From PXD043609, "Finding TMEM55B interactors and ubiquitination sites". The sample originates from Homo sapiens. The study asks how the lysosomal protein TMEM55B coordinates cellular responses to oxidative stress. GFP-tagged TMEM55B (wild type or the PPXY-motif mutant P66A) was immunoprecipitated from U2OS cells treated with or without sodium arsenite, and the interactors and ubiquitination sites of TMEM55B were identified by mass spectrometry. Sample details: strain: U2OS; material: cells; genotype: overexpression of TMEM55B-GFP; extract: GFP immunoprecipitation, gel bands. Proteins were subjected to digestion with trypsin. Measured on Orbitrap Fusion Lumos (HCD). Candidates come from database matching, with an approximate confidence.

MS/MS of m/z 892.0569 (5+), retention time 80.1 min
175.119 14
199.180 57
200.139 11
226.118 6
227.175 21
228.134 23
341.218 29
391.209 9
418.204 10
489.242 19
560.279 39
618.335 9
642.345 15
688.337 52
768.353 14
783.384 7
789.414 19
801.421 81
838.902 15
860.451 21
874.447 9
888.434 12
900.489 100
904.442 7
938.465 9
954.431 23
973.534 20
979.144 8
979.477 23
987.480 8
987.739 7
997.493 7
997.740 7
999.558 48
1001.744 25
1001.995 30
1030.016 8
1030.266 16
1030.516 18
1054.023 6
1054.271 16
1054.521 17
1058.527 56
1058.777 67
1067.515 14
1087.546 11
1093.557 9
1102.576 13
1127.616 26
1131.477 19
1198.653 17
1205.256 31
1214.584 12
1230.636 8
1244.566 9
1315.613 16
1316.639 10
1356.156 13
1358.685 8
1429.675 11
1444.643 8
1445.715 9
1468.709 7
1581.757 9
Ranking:
1) IINLGPVHPGPLSPEPQPMGVRVICGHCKNTFLWTEFTDR | 90%
Modified residues: none; Calculated monoisotopic mass: 4455.2443 Da; Precursor error: +0.9 ppm; Explained intensity: 18%; Bonds covered: 9 of 39; Source protein: Type 1 phosphatidylinositol 4,5-bisphosphate 4-phosphatase (PIP4P1, Q86T03); Residues: 150-189; Organism: Homo sapiens; Observed mass: 4455.248 Da
Ions assigned: a2 199.180; b3 341.218; y7 954.431; y25 3+ isotope 979.477; b2 227.175; y1 175.119; y6 768.353; y8 1067.515; y9 1214.584; y11 1429.675; y25 3+ 979.144